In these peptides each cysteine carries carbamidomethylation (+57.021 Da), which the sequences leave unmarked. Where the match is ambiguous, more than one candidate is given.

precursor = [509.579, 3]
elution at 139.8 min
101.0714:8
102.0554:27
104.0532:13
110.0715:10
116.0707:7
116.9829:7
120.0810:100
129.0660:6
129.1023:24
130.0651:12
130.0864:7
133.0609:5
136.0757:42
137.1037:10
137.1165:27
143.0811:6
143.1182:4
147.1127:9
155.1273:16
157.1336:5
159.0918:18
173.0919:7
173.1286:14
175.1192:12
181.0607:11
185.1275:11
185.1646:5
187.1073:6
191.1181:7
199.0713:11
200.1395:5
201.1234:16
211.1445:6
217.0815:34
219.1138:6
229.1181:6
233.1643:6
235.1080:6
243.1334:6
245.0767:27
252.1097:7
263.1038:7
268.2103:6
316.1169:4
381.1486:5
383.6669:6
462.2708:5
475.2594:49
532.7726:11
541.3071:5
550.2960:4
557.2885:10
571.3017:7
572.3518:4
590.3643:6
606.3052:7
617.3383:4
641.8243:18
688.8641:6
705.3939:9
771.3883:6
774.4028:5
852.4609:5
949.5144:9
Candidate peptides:
  DEAFDPFDKSSLR (very high, 99%)
Calculated mass: 1525.7049 Da
Matched intensity: 42%
Cleavages seen: 9 of 12
Protein: 1-phosphatidylinositol 4,5-bisphosphate phosphodiesterase gamma-1 (PLCG1, P19174)
Position in protein: 1071-1083
Order not shown by the fragments: D1-E2, S10-L12
Assigned peaks: y1+ (175.12); y4+ (462.27); y5+ (590.36); y6+ (705.39); y7+ (852.46); y8+ (949.51); y8++ (475.26); y9++ (532.77); y10++ (606.31); y11++ (641.82); b2+ (245.08); b3+ (316.12); y5-H2O+ (572.35); a2+ (217.08); immonium E (102.06); immonium F (120.08)

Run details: Sample organism: Homo sapiens. Sample details: material: breast tumour tissue (FFPE) spiked with super-SILAC mix. The protease used was trypsin. Precursors were fragmented using HCD.